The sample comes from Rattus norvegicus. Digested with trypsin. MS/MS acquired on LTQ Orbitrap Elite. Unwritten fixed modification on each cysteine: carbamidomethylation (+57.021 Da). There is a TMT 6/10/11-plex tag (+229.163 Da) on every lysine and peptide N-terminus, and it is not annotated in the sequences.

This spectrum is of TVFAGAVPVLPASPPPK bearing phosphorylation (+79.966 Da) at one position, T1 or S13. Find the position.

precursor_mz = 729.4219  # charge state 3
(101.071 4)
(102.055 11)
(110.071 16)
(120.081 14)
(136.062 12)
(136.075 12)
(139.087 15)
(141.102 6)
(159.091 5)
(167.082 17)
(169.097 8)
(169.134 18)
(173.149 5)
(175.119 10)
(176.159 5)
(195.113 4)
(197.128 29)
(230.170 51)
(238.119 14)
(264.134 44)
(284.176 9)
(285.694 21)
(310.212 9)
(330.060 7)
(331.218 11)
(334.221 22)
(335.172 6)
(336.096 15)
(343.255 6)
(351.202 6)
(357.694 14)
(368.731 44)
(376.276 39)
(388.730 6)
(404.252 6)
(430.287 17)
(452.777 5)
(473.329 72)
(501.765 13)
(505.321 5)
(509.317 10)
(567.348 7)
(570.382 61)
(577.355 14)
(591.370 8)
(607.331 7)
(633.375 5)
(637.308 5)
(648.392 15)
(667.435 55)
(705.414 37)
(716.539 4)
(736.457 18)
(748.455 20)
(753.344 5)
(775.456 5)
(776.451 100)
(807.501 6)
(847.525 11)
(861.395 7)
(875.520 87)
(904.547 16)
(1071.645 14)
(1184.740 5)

The position is S13, as in TVFAGAVPVLPAS(ph)PPPK. The site that agrees with b5 at 705.414, b6 at 776.451 and b7 at 875.520 is S13 and not T1.

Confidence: almost certain
Annotated peaks: 376.276 -> y1, 473.329 -> y2, 570.382 -> y3, 285.694 -> y3^2, 667.435 -> y4, 334.221 -> y4^2, 501.765 -> y7^2, 331.218 -> b1, 430.287 -> b2, 577.355 -> b3, 648.392 -> b4, 705.414 -> b5, 776.451 -> b6, 875.520 -> b7, 1071.645 -> b9, 736.457 -> y5-H3PO4, 368.731 -> y5-H3PO4^2, 807.501 -> y6-H3PO4, 404.252 -> y6-H3PO4^2, 904.547 -> y7-H3PO4, 452.777 -> y7-H3PO4^2, 509.317 -> y8-H3PO4^2, 748.455 -> a6, 847.525 -> a7, 141.102 -> internal-PA-CO, 169.097 -> internal-PA, 169.134 -> internal-VP-CO, 195.113 -> internal-PP, 197.128 -> internal-VP, 310.212 -> internal-PVL, 336.096 -> internal-PAS(ph), 120.081 -> imm. F, 230.170 -> whole tag